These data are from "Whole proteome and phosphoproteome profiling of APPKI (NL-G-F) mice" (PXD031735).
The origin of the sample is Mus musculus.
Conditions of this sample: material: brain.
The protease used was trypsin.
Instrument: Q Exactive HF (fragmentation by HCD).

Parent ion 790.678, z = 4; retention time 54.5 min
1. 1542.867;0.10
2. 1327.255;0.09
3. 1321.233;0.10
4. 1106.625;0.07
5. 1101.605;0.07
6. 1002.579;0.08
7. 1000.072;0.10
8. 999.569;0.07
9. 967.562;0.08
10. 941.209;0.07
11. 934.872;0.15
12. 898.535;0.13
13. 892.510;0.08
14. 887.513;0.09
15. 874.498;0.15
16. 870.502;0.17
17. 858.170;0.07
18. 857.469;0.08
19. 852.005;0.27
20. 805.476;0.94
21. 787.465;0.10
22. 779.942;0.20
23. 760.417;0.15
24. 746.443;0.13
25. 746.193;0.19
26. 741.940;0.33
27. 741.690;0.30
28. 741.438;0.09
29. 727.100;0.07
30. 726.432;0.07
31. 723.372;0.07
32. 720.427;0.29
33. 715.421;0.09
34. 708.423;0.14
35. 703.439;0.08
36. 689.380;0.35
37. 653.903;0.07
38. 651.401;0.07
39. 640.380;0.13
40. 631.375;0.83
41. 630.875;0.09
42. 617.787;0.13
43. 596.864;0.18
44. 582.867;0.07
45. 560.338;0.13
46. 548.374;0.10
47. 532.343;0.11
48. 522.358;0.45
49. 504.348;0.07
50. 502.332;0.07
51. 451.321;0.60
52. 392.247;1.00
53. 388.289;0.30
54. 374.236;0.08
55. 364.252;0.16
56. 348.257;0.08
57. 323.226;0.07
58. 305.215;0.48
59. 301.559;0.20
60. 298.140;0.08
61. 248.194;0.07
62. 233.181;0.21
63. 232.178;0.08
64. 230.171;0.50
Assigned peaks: 298.140 (int PAE), 305.215 (whole tag), 364.252 (a1), 392.247 (b1), 451.321 (y1), 504.348 (y2-18), 522.358 (y2), 532.343 (a3), 560.338 (b3), 596.864 (b6^2), 631.375 (b7-98^2), 651.401 (y3), 653.903 (y7-98^2), 689.380 (b4), 703.439 (y8-98^2), 708.423 (y4), 715.421 (b9-98^2), 760.417 (b5), 779.942 (b10-98^2), 787.465 (y5-18), 805.476 (y5), 852.005 (y11-98^2), 874.498 (y6-98)
Sequences that fit:
1. (+304.21)-SPAEAK(+304.21)S(+79.97)PAEVK(+304.21)S(+79.97)PGEAK(+304.21)	firm
Chemical formula: C108[13C]28H229N25[15N]8O46P2 | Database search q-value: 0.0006 | Protein match: Neurofilament heavy polypeptide (Nefh, P19246) | Protein's organism: Mus musculus | Stretches of unproven order: P2-A3, S7-S13